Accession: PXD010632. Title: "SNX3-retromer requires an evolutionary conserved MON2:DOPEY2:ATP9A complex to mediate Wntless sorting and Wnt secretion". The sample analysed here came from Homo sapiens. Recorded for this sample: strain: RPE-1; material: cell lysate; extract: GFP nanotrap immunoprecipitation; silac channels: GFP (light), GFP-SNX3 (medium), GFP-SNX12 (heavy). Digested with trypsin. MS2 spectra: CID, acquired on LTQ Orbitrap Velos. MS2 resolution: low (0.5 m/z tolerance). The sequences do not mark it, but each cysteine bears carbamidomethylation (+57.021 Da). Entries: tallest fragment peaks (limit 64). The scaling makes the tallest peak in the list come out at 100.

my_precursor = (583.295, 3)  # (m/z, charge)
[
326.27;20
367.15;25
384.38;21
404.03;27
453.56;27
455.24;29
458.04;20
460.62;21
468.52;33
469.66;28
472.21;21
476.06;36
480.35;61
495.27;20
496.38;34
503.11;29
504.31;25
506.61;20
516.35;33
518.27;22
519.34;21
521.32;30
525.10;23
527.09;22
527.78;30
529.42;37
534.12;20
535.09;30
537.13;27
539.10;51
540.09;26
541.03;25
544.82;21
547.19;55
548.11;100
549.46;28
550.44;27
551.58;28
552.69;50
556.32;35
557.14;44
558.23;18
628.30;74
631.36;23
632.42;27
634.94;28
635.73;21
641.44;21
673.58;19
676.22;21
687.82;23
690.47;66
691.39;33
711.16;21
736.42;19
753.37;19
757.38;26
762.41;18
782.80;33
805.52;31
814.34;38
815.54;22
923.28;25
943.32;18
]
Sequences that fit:
1. LR[Label:13C(6)15N(4)]SIPLDEGEDEAQR[Label:13C(6)15N(4)], 0.99
Modifications: a heavy SILAC label on R2 and a heavy SILAC label on R15
Formula: C59[13C]12H118N14[15N]8O28
Cleavages seen: 8 of 14
From protein: Cytoplasmic dynein 1 heavy chain 1 (DYNC1H1, Q14204)
Protein's organism: Homo sapiens
Interpreted peaks: 384.38 (y3), 472.21 (y8 2+), 480.35 (b4), 495.27 (y4-H2O), 496.38 (b9 2+), 628.30 (y5), 634.94 (y11 2+), 690.47 (b6), 757.38 (y6), 782.80 (b14 2+), 805.52 (b7), 814.34 (y7), 943.32 (y8)